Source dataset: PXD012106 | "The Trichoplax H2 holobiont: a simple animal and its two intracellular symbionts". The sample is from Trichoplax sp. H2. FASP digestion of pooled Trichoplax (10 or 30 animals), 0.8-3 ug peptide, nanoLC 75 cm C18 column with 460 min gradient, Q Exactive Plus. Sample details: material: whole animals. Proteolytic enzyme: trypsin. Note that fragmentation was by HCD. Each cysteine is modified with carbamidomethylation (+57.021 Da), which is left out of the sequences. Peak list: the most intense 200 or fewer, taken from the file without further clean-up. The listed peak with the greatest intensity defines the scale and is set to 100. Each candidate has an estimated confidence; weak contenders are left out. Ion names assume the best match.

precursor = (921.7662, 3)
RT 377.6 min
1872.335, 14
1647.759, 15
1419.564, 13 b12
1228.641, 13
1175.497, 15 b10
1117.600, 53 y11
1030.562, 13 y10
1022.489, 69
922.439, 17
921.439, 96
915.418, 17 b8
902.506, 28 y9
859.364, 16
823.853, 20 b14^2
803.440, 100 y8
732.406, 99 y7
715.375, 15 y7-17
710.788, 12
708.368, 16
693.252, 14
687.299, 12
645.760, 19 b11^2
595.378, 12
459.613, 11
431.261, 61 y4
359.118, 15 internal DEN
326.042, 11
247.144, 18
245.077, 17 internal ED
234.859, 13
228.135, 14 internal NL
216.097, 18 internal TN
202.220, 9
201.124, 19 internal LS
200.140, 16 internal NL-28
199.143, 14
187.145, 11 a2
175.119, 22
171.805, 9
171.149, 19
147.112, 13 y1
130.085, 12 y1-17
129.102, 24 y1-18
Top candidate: ITNDAREDEMDENLSQVAGMIGNLK
Chance of being right: 0.90
Calculated mass: 2762.2851 Da
Bonds covered: 11 of 24
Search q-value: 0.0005
Order taken from the database: I1-D8, E9-M10, N13-L14, G19-I21, G22-L24